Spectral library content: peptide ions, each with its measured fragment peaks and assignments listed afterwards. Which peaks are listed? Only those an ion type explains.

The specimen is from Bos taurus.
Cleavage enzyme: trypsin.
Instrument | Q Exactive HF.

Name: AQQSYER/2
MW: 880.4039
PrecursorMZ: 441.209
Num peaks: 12
84.045 338 imm. E-H2O
101.071 507 imm. Q
102.055 335 imm. E
136.076 258 imm. Y
175.119 835 y1
183.076 898 b2-NH3
200.103 999 b2
396.686 325 y6-H2O++
554.255 566 y4
664.302 239 y5-H2O
665.295 197 y5-NH3
682.316 801 y5
Confidence: fairly high

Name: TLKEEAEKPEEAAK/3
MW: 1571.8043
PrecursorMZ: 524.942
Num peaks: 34
129.102 999 y1-H2O
130.086 161 y1-NH3
147.113 234 y1
187.144 811 a2
201.088 39 internal-EA
201.123 150 y2-NH3
215.139 142 b2
218.150 64 y2
227.103 44 internal-PE
241.082 56 internal-EE-H2O
259.093 53 internal-EE
289.187 72 y3
322.666 191 y6++
386.716 48 y7++
418.227 52 y4
427.183 42 internal-PEEA
453.566 115 y12+++
472.273 50 b4
486.758 44 y9++
491.258 88 y13+++
498.218 58 internal-PEEAA
518.938 62 prec-H2O+++
547.272 37 y5
551.273 60 y10++
606.792 90 y11-H2O++
615.795 201 y11++
626.313 45 y6-H2O
644.324 563 y6
678.339 42 b12++
679.843 634 y12++
736.388 49 y13++
772.419 64 y7
801.392 90 b7
901.459 38 y8
Confidence: high